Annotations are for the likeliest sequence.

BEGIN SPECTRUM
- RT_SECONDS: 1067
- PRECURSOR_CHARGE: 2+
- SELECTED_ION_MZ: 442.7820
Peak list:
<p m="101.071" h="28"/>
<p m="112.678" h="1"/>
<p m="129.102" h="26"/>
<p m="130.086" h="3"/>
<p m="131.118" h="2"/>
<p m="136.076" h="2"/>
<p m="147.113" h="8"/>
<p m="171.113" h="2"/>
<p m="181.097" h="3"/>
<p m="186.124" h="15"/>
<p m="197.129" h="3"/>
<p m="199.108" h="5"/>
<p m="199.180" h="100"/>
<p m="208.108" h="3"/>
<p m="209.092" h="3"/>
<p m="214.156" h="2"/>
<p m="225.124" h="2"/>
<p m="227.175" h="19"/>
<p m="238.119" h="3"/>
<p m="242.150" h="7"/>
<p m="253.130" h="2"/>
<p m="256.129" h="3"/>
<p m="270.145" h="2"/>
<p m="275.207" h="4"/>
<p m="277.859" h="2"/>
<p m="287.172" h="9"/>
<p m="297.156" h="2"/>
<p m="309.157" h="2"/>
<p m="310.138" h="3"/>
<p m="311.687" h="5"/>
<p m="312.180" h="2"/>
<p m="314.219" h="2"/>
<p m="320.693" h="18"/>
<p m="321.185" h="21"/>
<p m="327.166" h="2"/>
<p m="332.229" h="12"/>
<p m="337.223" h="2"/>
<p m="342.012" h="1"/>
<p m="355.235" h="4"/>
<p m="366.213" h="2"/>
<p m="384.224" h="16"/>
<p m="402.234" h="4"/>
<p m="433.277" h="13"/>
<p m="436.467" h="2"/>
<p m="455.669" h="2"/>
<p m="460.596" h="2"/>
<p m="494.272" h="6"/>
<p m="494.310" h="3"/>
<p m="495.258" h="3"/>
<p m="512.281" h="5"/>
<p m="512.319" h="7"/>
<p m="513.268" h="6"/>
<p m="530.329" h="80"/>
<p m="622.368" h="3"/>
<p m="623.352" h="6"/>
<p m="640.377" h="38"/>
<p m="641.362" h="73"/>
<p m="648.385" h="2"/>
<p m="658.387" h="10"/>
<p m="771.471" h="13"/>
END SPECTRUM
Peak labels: y1 +K = 147.113; y2 +K = 275.207; y3 +G = 332.229; y4 +T = 433.277; y5 +P = 530.329; y6 +Q = 658.387; y7 +I = 771.471; b2 +LI = 227.175; b3 +Q = 355.235; y1-H2O = 129.102; y1-NH3 = 130.086; y3-H2O = 314.219; y5-H2O = 512.319; y6-H2O = 640.377; y6-NH3 = 641.362; y6-H2O++ = 320.693; y6-NH3++ = 321.185; b3-H2O = 337.223; a2 = 199.180; PT-CO internal = 171.113; PT-H2O internal = 181.097; GK internal = 186.124; PT internal = 199.108; IQ-CO internal = 214.156; PTG-H2O internal = 238.119; IQ internal = 242.150; PTG internal = 256.129; TGK internal = 287.172; QPT-H2O internal = 309.157; QPT internal = 327.166; PTGK internal = 384.224; Imm-Q = 101.071
Possible identities:
1) LIQPTGKK (very high, 99%)
Modified residues: none
Calculated mass: 883.5491 Da
Precursor mass error: +0.4 ppm
Explained intensity: 87%
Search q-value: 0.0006
Protein match: Uncharacterized protein (Fjoh_0601, A5FMD1)
Organism: Flavobacterium johnsoniae

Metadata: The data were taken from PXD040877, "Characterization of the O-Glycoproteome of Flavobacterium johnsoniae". Sample source (organism): Flavobacterium johnsoniae UW101. The sample: strain: UW101; extract: SDS-PAGE gel bands, trypsin digest. The digesting enzyme was trypsin. The data come from Orbitrap Fusion Lumos.